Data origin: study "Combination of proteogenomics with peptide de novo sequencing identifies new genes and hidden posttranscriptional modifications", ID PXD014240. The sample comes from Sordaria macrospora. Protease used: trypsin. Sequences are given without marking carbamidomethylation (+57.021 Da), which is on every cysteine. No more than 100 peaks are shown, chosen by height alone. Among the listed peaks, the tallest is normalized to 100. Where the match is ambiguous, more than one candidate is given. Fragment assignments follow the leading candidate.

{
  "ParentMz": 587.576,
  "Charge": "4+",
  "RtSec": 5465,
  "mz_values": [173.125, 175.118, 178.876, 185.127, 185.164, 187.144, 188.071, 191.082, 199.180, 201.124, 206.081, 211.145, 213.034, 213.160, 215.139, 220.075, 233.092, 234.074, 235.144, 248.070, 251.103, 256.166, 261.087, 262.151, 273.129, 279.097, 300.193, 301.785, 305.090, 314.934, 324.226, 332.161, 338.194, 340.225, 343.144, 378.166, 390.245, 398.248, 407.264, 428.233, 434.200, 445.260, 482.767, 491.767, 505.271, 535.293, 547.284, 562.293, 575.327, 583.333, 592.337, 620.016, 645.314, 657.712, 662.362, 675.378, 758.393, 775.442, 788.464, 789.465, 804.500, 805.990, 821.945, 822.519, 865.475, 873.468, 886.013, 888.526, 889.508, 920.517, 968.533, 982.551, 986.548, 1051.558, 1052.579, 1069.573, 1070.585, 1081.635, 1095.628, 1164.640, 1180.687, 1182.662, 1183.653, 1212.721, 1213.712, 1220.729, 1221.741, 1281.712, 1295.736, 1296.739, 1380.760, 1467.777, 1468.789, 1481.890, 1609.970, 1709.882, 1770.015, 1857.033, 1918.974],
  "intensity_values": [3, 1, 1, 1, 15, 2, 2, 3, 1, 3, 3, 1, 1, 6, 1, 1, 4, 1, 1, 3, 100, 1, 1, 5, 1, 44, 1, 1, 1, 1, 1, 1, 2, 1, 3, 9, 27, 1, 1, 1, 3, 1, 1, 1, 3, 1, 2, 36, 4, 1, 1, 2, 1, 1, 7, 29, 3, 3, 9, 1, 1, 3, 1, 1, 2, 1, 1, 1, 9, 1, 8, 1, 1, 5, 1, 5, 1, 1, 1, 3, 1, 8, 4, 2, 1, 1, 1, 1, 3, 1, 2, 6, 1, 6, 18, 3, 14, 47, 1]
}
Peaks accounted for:
185.127 → internal AL
185.164 → internal VL-CO
187.144 → internal LT-CO
201.124 → internal LS
211.145 → internal PL
213.160 → internal VL
215.139 → internal LT
220.075 → internal SC-CO
248.070 → internal SC
251.103 → a2
261.087 → b2-H2O
279.097 → b2
300.193 → internal VLS
305.090 → internal SCG
324.226 → internal PLL
338.194 → y6 2+
378.166 → b3
390.245 → y3
398.248 → internal GALR
445.260 → y8 2+
505.271 → y4
562.293 → y5
675.378 → y6
788.464 → y7
789.465 → y7 M+1
889.508 → y8
920.517 → y17-NH3 2+
1212.721 → y11
1609.970 → y15
1770.015 → y16
1857.033 → y17
Match: DYVLSCGALRPLLTLLGDSRK (near certain)
Backbone bonds with an ion: 12 of 20; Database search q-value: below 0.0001; Taxon: Sordaria macrospora; Residues the ladder does not order: D1-Y2, G7-R10, P11-L13, S19-K21